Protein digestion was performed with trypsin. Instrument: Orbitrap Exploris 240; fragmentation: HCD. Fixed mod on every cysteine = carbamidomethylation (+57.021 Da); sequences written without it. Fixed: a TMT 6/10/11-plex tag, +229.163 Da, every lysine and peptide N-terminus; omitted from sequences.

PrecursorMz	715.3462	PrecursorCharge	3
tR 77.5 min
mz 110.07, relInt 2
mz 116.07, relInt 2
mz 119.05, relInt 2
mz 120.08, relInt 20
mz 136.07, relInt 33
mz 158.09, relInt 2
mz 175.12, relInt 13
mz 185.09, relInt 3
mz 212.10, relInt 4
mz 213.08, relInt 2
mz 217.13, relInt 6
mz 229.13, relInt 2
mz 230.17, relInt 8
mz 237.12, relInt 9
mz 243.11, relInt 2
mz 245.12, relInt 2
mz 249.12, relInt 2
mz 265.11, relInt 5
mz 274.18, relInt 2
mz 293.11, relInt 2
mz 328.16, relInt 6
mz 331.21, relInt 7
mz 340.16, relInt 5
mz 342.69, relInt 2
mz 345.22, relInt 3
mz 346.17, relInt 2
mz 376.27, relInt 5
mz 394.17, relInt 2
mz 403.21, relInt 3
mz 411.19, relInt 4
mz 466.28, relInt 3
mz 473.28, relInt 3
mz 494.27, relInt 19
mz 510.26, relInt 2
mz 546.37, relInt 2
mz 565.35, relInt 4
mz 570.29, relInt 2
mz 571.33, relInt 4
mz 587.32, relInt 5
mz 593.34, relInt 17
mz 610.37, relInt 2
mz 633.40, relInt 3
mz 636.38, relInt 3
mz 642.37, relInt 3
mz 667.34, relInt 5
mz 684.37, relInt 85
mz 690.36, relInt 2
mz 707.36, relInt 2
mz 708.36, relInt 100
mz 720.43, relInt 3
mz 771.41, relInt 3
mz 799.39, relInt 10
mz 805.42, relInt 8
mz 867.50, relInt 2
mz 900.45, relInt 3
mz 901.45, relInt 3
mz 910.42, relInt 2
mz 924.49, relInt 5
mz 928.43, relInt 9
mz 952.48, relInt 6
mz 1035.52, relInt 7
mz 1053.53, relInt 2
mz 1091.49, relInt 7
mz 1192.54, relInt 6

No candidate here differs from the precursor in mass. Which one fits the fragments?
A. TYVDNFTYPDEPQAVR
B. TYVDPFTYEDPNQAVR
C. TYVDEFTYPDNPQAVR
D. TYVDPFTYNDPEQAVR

Answer: B

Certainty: almost certain
Peaks accounted for: [(708.36, "b4"), (684.37, "y6"), (136.07, "immonium Y"), (120.08, "immonium F"), (494.27, "b2"), (593.34, "b3"), (175.12, "y1"), (799.39, "y7"), (237.12, "TY-CO internal"), (928.43, "y8"), (230.17, "tag ion"), (805.42, "b5"), (1091.49, "y9"), (1035.52, "b7-H2O"), (331.21, "b1"), (952.48, "b6"), (328.16, "PFT-H2O internal"), (217.13, "PF-CO internal"), (1192.54, "y10"), (587.32, "y5"), (340.16, "PNQ internal"), (667.34, "y6-NH3"), (924.49, "a6"), (265.11, "TY internal"), (411.19, "PNQA internal"), (565.35, "a3"), (212.10, "PN internal"), (345.22, "y3"), (466.28, "a2"), (185.09, "DP-CO internal"), (473.28, "y4"), (570.29, "y5-NH3"), (346.17, "PFT internal"), (274.18, "y2"), (342.69, "y6 2+"), (293.11, "YE internal"), (245.12, "PF internal"), (910.42, "y8-H2O"), (690.36, "b4-H2O"), (510.26, "PNQAV internal"), (158.09, "y1-NH3"), (1053.53, "b7"), (249.12, "FT internal"), (243.11, "NQ internal"), (213.08, "DP internal")]
Probable second peptide in the scan: NVQAEEM(ox)VEFSSGLK, 3+, precursor 714.70. Ions: y1 376.27, y3 546.37, b3 571.33, y4 633.40, b4 642.37, y5 720.43, b5 771.41, y6 867.50, b6 900.45